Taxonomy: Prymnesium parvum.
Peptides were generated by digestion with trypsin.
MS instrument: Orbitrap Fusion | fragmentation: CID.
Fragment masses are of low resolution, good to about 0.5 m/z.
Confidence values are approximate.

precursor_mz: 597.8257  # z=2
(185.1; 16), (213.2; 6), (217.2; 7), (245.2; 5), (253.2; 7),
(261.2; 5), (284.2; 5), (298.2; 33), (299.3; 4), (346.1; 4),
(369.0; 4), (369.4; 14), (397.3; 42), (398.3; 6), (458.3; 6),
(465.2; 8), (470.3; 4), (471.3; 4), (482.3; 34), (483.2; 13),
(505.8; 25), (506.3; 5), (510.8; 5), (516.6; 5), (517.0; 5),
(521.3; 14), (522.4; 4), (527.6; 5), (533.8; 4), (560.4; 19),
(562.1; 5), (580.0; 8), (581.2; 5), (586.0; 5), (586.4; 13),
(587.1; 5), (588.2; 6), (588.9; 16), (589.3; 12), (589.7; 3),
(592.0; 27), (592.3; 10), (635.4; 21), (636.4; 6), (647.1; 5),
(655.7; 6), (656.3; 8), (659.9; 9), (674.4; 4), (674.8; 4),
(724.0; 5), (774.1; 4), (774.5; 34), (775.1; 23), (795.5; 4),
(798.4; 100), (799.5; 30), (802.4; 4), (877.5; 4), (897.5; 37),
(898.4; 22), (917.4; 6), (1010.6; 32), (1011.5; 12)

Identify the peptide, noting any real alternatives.
IALVYNPYGGK [confident, 99%]

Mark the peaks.
b2+ = 185.1 | y3+ = 261.2 | b3+ = 298.2 | a4+ = 369.4 | b4+ = 397.3 | b4+ iso1 = 398.3 | y9++ = 505.8 | y5+ = 521.3 | y5+ iso1 = 522.4 | b5+ = 560.4 | p-H2O++ = 588.9 | y6+ = 635.4 | y6+ iso1 = 636.4 | b6-H2O+ = 656.3 | b6+ = 674.4 | y7+ = 798.4 | y7+ iso1 = 799.5 | y8+ = 897.5 | y8+ iso1 = 898.4 | y9+ = 1010.6 | y9+ iso1 = 1011.5

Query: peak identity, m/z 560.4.
The ion b5+ gives the peak at m/z 560.4; it corresponds to the first 5 residues (IALVY), charge 1+.

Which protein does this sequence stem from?
DAGKc domain-containing protein (AB1Y20_004272, A0AB34J993), residues 34 to 44.

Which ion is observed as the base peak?
The ion y7+ accounts for m/z 798.4: the last 7 residues (YNPYGGK), charge 1+.